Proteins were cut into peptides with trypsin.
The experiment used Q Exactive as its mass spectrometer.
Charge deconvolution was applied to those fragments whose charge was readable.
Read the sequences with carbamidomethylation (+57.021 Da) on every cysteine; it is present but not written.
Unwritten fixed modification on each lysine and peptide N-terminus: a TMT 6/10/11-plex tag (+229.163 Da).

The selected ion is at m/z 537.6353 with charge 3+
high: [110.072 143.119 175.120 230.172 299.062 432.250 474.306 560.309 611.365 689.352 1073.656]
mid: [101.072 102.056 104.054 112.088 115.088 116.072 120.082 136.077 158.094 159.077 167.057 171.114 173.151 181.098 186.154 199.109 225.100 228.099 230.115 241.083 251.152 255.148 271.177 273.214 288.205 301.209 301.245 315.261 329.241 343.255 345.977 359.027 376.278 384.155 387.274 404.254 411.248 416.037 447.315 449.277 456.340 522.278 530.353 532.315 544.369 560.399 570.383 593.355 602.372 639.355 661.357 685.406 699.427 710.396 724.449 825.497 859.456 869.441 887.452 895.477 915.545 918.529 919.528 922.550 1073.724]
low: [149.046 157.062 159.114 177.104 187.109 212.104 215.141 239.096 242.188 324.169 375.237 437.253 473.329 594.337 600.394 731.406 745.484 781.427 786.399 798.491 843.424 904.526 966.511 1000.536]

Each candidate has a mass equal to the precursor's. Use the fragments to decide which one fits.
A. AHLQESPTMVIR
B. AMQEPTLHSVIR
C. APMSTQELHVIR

B = AMQEPTLHSVIR. b and y ions that find a matching peak: 5 for A, 15 for B and 4 for C.

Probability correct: 99%
Assignments:
611.37  y5
230.17  tag ion
110.07  H immonium
175.12  y1
689.35  b4
474.31  y4
560.31  b3
432.25  b2
922.55  y8
102.06  E immonium
724.45  y6
301.21  b1
661.36  a4
171.11  int. PT-CO
825.50  y7
593.36  y5-H2O
887.45  b6
101.07  Q immonium
532.32  a3
158.09  y1-NH3
271.18  y2-NH3
181.10  int. PT-H2O
869.44  b6-H2O
112.09  R-NH3 immonium
225.10  int. HS
273.21  a1
199.11  int. PT
387.27  y3
251.15  int. LH
104.05  M immonium
404.25  a2
859.46  a6
288.21  y2
187.11  int. SV
594.34  y5-NH3
324.17  int. HSV
1000.54  b7
437.25  int. LHSV
159.11  int. SV-CO
786.40  b5
215.14  int. TL